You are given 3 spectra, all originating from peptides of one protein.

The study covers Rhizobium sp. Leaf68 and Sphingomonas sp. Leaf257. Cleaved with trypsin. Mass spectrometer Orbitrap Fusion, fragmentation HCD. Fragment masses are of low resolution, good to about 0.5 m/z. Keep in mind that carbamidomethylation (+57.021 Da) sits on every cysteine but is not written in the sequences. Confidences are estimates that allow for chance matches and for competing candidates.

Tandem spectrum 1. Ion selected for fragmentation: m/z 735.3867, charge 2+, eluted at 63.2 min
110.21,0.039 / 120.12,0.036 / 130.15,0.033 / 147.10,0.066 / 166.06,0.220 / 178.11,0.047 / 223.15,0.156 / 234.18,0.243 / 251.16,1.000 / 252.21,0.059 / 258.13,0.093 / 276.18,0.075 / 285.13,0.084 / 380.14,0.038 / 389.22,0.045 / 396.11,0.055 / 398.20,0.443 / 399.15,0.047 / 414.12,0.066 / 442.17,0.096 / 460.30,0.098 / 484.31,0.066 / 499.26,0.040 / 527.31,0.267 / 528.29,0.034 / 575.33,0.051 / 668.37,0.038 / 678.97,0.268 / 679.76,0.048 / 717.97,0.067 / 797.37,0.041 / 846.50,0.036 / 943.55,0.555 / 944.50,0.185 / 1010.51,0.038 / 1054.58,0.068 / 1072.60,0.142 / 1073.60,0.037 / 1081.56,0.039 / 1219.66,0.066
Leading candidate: LHFEPGTLDAIEK
How sure: 99%
Peak annotations: immonium H 110.21, immonium F 120.12, y1-NH3+ 130.15, y1+ 147.10, a2+ 223.15, b2-NH3+ 234.18, b2+ 251.16, y2-H2O+ 258.13, y2+ 276.18, b3-H2O+ 380.14, y3+ 389.22, b3+ 398.20, b3+ isotope 399.15, y4-H2O+ 442.17, y4+ 460.30, a4+ 499.26, b4+ 527.31, b4+ isotope 528.29, y5+ 575.33, y12++ 678.97, y8+ 846.50, y9+ 943.55, y9+ isotope 944.50, b9+ 1010.51, y10-H2O+ 1054.58, y10+ 1072.60, y10+ isotope 1073.60, b10+ 1081.56, y11+ 1219.66

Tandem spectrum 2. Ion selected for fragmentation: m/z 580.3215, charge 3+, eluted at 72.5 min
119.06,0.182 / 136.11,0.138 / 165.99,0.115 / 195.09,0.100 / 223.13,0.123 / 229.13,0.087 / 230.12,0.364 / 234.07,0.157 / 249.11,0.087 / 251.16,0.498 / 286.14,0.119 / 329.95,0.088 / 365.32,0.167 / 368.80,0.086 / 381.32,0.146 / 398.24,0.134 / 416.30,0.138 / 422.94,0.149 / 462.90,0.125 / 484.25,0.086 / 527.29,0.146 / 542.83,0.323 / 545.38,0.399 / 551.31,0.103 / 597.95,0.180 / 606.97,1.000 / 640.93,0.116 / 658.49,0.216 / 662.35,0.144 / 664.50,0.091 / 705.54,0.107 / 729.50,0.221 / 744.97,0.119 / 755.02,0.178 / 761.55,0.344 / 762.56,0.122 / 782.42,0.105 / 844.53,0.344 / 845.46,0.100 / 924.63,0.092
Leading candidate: LHFEPGTLDAIEKIR
How sure: 99%
Peak annotations: a2+ 223.13, b2+ 251.16, y5++ 329.95, y6++ 365.32, b3+ 398.24, y3+ 416.30, y7++ 422.94, b4+ 527.29, y14+++ 542.83, y4+ 545.38, b11++ or y11-H2O++ 597.95, y11++ 606.97, y5+ 658.49, b12++ or y12-H2O++ 662.35, y6+ 729.50, y13++ 744.97, b7+ 782.42, y7+ 844.53, y7+ isotope 845.46

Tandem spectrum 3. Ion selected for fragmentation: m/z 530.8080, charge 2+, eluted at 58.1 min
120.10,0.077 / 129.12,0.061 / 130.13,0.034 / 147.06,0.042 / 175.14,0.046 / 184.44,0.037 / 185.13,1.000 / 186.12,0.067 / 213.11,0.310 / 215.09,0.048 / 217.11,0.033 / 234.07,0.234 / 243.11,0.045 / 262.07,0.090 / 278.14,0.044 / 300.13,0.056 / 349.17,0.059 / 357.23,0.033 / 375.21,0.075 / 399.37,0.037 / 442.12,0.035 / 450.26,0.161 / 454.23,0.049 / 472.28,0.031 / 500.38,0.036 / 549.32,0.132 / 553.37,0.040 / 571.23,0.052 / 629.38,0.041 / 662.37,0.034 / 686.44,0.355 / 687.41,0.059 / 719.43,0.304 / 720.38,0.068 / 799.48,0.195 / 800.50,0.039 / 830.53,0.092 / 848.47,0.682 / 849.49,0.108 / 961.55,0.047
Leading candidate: VIEGIVTAMK
How sure: 99%
Peak annotations: y1-H2O+ 129.12, y1+ 147.06, a2+ 185.13, b2+ 213.11, y2+ 278.14, y3+ 349.17, b4+ 399.37, y4+ 450.26, y5+ 549.32, y6+ 662.37, y7+ 719.43, y7+ isotope 720.38, y8-H2O+ 830.53, y8+ 848.47, y8+ isotope 849.49, y9+ 961.55

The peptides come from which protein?
Gfo/Idh/MocA family oxidoreductase (N4G62_00740, A0ABU5LKV7, Sphingomonas sanguinis).

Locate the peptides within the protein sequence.
LHFEPGTLDAIEK (138-150), LHFEPGTLDAIEKIR (138-152), VIEGIVTAMK (326-335).

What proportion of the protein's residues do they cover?
25 of 377 residues; coverage 7%.